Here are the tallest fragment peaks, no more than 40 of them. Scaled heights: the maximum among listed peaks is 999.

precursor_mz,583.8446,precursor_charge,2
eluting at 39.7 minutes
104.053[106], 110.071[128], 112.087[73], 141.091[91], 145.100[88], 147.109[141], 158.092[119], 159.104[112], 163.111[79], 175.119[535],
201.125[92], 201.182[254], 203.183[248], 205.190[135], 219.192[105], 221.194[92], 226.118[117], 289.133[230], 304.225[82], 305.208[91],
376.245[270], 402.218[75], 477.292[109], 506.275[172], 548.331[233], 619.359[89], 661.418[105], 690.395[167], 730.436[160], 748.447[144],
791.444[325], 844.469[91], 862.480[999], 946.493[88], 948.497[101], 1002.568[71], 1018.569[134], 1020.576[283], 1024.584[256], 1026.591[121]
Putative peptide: [iTRAQ8plex]-ATAISLMR
Reliability: very strong, 99%
PTMs: an iTRAQ 8-plex tag on the N-terminus
Chemical formula: C43[13C]7H91N14[15N]O14S
Monoisotopic mass: 1165.6796 Da
Precursor error: -4.2 ppm
Intensity explained: 43%
Cleavages seen: 6 of 7
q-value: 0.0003
Observed mass: 1165.675 Da
Stretches of unproven order: L6-M7
Peak identities:
* 175.119 = y1
* 506.275 = y4
* 619.359 = y5
* 690.395 = y6
* 791.444 = y7
* 376.245 = b1
* 477.292 = b2
* 548.331 = b3
* 661.418 = b4
* 748.447 = b5
* 158.092 = y1-NH3
* 289.133 = y2-NH3
* 402.218 = y3-NH3
* 730.436 = b5-H2O
* 201.125 = int(IS)
* 104.053 = M immonium
* 112.087 = R-NH3 immonium

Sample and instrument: Sample: Capra hircus. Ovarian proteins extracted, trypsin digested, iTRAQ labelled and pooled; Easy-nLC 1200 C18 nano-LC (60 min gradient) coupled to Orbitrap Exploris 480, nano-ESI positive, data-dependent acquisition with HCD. Recorded for this sample: strain: Anhui white goat; material: ovary; itraq mix: prepubertal and pubertal ovaries. Cleavage enzyme: trypsin.